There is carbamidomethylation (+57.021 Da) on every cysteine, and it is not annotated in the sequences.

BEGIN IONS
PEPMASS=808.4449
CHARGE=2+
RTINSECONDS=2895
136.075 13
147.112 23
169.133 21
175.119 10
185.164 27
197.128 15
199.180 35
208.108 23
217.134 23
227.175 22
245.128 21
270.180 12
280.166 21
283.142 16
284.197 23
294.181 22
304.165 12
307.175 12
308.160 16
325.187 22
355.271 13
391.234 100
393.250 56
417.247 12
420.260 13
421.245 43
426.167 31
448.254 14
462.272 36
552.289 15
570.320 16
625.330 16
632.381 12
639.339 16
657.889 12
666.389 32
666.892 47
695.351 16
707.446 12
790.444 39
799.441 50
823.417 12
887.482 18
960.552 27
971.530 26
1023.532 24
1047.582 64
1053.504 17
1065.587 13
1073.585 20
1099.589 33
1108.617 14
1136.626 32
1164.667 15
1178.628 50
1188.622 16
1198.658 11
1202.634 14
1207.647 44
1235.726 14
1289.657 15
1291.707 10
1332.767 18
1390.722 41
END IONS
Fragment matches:
m/z 391.234: y3
m/z 1047.582: y11
m/z 1178.628: y12
m/z 799.441: p-H2O²⁺
m/z 1207.647: b13-H2O
m/z 421.245: b4-NH3
m/z 790.444: y8
m/z 462.272: y4
m/z 960.552: y10
m/z 1023.532: b11-H2O
m/z 147.112: y1
m/z 208.108: b2-H2O
m/z 217.134: internal PF-CO
m/z 294.181: y2
m/z 325.187: b3
m/z 245.128: internal PF
m/z 169.133: internal PV-CO
m/z 695.351: b7-H2O
m/z 308.160: b3-NH3
m/z 552.289: b5-NH3
m/z 197.128: internal PV
m/z 420.260: b4-H2O
m/z 632.381: y6
m/z 307.175: b3-H2O
m/z 1291.707: y13
Putative IDs:
1. QPVIMSGLGTGLAPFK [99%]
Molecular formula: C74H122N18O20S | Theoretical neutral mass: 1614.8803 Da | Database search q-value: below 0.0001 | Protein match: Sulfite reductase [NADPH] flavoprotein component (MET10, P39692)
Likely co-fragmented peptide: LITTDSVEEVILER, charge 2, m/z 808.95; its peaks: y1 175.119, b2 227.175, y3 417.247, y7 887.482, y9 1073.585, y11 1289.657

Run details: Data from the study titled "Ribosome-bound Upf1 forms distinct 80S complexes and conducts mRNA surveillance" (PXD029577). Material from Saccharomyces cerevisiae was analysed. The digest was prepared with trypsin.